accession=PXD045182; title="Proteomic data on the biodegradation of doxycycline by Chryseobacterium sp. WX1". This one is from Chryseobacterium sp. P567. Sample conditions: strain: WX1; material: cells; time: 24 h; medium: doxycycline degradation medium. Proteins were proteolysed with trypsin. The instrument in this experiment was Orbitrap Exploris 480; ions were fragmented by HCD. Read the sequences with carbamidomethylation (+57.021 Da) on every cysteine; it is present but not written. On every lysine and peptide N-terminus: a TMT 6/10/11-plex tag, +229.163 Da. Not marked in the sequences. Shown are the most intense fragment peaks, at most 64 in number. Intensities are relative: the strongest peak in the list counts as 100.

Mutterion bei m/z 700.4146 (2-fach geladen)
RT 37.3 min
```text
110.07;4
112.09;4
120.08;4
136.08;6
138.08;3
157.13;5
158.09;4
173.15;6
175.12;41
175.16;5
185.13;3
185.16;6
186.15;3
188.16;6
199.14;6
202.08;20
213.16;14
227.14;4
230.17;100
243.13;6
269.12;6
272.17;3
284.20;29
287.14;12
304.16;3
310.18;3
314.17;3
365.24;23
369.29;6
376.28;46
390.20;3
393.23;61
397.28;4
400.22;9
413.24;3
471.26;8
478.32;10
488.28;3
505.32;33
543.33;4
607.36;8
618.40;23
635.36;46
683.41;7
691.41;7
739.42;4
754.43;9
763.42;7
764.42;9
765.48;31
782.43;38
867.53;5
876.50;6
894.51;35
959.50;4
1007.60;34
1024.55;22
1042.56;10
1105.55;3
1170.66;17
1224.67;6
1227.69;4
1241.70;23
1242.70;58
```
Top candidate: YIEFIEK
Estimated confidence: 90%
Close rivals: YLEFLEK, probability 10%
The I/L forms fit the peaks equally well.
Modified residues: only the fixed ones | Theoretical neutral mass: 1398.8164 Da | Bonds covered: 6 of 6 | Measured neutral mass: 1398.815 Da | Order not shown by the fragments: none
Peak labels (best match): 120.08 is imm F; 136.08 is imm Y; 230.17 is cleaved tag; 243.13 is internal-IE; 365.24 is a1; 376.28 is y1; 390.20 is internal-IEF; 393.23 is b1; 478.32 is a2; 505.32 is y2; 607.36 is a3; 618.40 is y3; 635.36 is b3; 691.41 is precursor-H2O^2; 754.43 is a4; 764.42 is b4-H2O; 765.48 is y4; 782.43 is b4; 876.50 is y5-H2O; 894.51 is y5; 1007.60 is y6; 1024.55 is b6